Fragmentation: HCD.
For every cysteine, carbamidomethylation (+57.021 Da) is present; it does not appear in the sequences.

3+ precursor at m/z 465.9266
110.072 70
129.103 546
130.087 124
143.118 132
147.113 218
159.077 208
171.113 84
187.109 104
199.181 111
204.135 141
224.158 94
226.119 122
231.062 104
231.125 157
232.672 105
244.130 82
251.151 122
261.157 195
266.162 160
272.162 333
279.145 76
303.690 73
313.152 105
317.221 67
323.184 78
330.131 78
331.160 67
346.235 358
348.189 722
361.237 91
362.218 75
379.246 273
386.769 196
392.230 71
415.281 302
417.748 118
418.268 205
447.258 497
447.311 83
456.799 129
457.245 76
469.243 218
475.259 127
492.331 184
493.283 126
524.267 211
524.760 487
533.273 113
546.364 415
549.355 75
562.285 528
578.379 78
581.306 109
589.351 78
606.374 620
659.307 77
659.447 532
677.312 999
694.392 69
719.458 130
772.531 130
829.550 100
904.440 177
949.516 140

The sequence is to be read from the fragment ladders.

The precursor at m/z 465.9266, charge 3+, has a neutral mass of 1394.758 Da.

y ions: C-terminus first, starting mass water plus a proton (19.018):
y1 147.113: +128.095 = K
y2 261.157: +114.044 = N
y3 348.189: +87.032 = S
y4 447.258: +99.069 = V
y5 562.285: +115.027 = D
y6 677.312: +115.027 = D
y(n) 904.440: +227.128 = perhaps A + R, or L/I + N, or Q + V (order unknown)
From the final y ion to the whole peptide (MH+): 491.33 = a gap, left open

For the b series, read from the N-terminus and start from a proton (1.007):
b2 266.162: +265.155 = perhaps H + K (order unknown)
b3 379.246: +113.084 = L/I
b4 492.331: +113.085 = L/I
b5 549.355: +57.024 = G
b6 606.374: +57.019 = G
b7 719.458: +113.084 = L/I
b9 949.516: +230.058 = a mass that would fit D + D

What the steps support is (265.155 Da)LLGGLDDVSNK; they leave the rest open. Read L as L or I.

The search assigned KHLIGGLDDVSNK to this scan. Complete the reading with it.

KH accounts for the 265.155 gap (calc. 265.154).
Its calculated mass is 1394.752 Da, and the precursor gives 1394.758.

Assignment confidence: 99%
Peak annotations: 110.072 (H immonium), 129.103 (y1-H2O), 130.087 (y1-NH3), 143.118 (IG-CO internal), 147.113 (y1), 171.113 (IG internal), 187.109 (VS internal), 231.062 (DD internal), 244.130 (y2-NH3), 251.151 (HL internal), 261.157 (y2), 266.162 (b2), 303.690 (b6^2), 330.131 (DDV internal), 331.160 (y3-NH3), 348.189 (y3), 361.237 (b3-H2O), 362.218 (b3-NH3), 379.246 (b3), 417.748 (b8^2), 447.258 (y4), 475.259 (b9^2), 492.331 (b4), 549.355 (b5), 562.285 (y5), 578.379 (a6), 589.351 (b6-NH3), 606.374 (b6), 659.307 (y6-H2O), 677.312 (y6), 719.458 (b7), 904.440 (y9), 949.516 (b9)